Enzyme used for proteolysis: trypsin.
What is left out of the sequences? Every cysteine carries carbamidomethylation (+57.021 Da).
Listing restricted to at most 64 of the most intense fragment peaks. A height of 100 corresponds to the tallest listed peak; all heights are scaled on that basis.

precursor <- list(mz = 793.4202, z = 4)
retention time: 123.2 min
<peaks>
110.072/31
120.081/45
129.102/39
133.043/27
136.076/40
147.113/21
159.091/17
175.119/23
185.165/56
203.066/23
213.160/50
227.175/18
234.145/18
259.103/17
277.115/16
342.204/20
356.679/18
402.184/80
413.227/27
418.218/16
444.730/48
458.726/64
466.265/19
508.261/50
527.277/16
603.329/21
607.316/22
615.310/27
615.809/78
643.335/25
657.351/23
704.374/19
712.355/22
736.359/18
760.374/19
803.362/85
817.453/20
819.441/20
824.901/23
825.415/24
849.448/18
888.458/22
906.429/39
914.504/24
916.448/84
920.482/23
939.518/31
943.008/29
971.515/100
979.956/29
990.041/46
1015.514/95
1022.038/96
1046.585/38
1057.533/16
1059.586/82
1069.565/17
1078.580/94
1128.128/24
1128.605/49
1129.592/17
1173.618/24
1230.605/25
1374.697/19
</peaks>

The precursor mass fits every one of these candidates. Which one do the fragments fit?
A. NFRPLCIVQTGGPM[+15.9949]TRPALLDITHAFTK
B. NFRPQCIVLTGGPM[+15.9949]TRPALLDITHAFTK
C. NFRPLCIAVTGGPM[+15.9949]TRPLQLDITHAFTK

Choice B (NFRPQCIVLTGGPM[+15.9949]TRPALLDITHAFTK). b and y ions with a match: 11 for A, 20 for B and 9 for C.

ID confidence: firm
Fragment assignments: 147.113 y1, 466.265 y4, 603.329 y5, 704.374 y6, 817.453 y7, 914.504 y16^2, 943.008 y17^2, 971.515 y18^2, 1022.038 y19^2, 1078.580 y20^2, 1128.128 y21^2, 418.218 b3, 643.335 b5, 803.362 b6, 402.184 b6^2, 916.448 b7, 458.726 b7^2, 1015.514 b8, 508.261 b8^2, 1128.605 b9, 129.102 y1-H2O, 939.518 y18-CH4SO^2, 990.041 y19-CH4SO^2, 1046.585 y20-CH4SO^2, 1069.565 y20-H2O^2, 712.355 b13-NH3^2, 185.165 int(IV-CO), 213.160 int(IV), 227.175 int(LL), 342.204 int(LLD), 110.072 immonium H, 120.081 immonium F, 133.043 immonium C(cam)